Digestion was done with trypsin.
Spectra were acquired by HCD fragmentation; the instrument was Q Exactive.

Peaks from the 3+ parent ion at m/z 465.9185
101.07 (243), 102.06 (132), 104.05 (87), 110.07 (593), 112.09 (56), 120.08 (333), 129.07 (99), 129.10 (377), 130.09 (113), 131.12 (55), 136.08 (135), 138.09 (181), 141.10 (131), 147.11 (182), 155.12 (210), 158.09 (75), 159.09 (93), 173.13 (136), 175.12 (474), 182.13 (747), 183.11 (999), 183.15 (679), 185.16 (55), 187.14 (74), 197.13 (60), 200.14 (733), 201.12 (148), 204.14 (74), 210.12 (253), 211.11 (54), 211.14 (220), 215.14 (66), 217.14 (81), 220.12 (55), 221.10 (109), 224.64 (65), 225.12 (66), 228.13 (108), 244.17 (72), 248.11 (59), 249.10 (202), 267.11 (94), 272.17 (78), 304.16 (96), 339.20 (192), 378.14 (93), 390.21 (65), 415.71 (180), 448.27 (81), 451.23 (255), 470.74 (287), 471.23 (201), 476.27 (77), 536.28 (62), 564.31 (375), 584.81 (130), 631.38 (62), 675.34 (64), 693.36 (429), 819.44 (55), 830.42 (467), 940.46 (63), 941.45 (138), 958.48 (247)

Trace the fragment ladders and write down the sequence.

The uncharged mass of the precursor at m/z 465.9185 (3+) is 1394.734 Da.

y series | from C-terminus | start H2O + H+ (19.018):
y1 175.12: +156.10 = R
y2 304.16: +129.04 = E
y3 451.23: +147.07 = F
y4 564.31: +113.08 = L/I
y5 693.36: +129.05 = E
y6 830.42: +137.06 = H
y7 958.48: +128.06 = Q
End of the y ladder to MH+: 437.26 = residues not identified by this step

From these steps alone: [437.26 Da]QHELFER. I and L are not distinguished.

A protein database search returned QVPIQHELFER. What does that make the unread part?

- QVPI: calculated 437.264, observed 437.26
Its calculated mass is 1394.731 Da, and the precursor gives 1394.734.

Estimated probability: 0.99
Peaks accounted for: y1 (175.12), y2 (304.16), y3 (451.23), y4 (564.31), y5 (693.36), y6 (830.42), y6++ (415.71), y7 (958.48), y9++ (584.81), y9+++ (390.21), b2 (228.13), y1-NH3 (158.09), y5-H2O (675.34), y7-H2O (940.46), y7-NH3 (941.45), y7-H2O++ (470.74), y7-NH3++ (471.23), b2-H2O (210.12), b2-NH3 (211.11), a1 (101.07), a2 (200.14), PI-CO internal (183.15), VP internal (197.13), PI internal (211.14), HE-H2O internal (249.10), HE internal (267.11), PIQ internal (339.20), PIQH internal (476.27), imm. E (102.06), imm. H (110.07), imm. R-NH3 (112.09), imm. F (120.08)